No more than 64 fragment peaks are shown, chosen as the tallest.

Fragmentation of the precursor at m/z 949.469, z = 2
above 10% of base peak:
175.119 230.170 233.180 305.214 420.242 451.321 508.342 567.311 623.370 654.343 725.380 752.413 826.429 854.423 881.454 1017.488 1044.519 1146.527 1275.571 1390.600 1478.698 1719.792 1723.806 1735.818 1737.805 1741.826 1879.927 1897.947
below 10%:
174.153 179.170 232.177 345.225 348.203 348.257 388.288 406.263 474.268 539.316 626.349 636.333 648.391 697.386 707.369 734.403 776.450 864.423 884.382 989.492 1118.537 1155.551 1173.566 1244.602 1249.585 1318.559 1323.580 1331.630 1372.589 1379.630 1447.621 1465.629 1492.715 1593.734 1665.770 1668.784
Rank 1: [TMTpro]-DFSAEYEEDGK[TMTpro] (confidence 0.99)
Mods: a TMTpro tag on the N-terminus and a TMTpro tag on K11
Molecular formula: C71[13C]14H126N14[15N]4O30
Monoisotopic mass: 1896.9238 Da
Explained intensity: 64%
Bond coverage: 10 of 10
Species: Homo sapiens
Precursor neutral mass: 1896.923 Da
Stretches of unproven order: none
Fragment assignments:
* 451.321 = y1
* 508.342 = y2
* 623.370 = y3
* 752.413 = y4
* 881.454 = y5
* 1044.519 = y6
* 1173.566 = y7
* 1244.602 = y8
* 1331.630 = y9
* 1478.698 = y10
* 420.242 = b1
* 567.311 = b2
* 654.343 = b3
* 725.380 = b4
* 854.423 = b5
* 1017.488 = b6
* 1146.527 = b7
* 1275.571 = b8
* 1390.600 = b9
* 1447.621 = b10
* 734.403 = y4-18
* 864.423 = y5-17
* 1155.551 = y7-18
* 636.333 = b3-18
* 707.369 = b4-18
* 1372.589 = b9-18
* 539.316 = a2
* 626.349 = a3
* 697.386 = a4
* 826.429 = a5
* 989.492 = a6
* 1118.537 = a7
* 1897.947 = precursor
* 305.214 = whole tag

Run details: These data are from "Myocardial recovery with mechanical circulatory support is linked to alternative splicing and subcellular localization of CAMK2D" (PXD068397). Sample from Homo sapiens. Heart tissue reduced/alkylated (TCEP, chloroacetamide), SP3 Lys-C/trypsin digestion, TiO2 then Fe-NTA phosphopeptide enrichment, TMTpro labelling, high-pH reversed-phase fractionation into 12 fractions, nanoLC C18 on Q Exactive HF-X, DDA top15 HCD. The enzyme used for digestion was trypsin. These spectra were measured on Q Exactive HF-X. These are deconvoluted peaks, so an ion of higher charge, the precursor included, can appear at its 1+ m/z.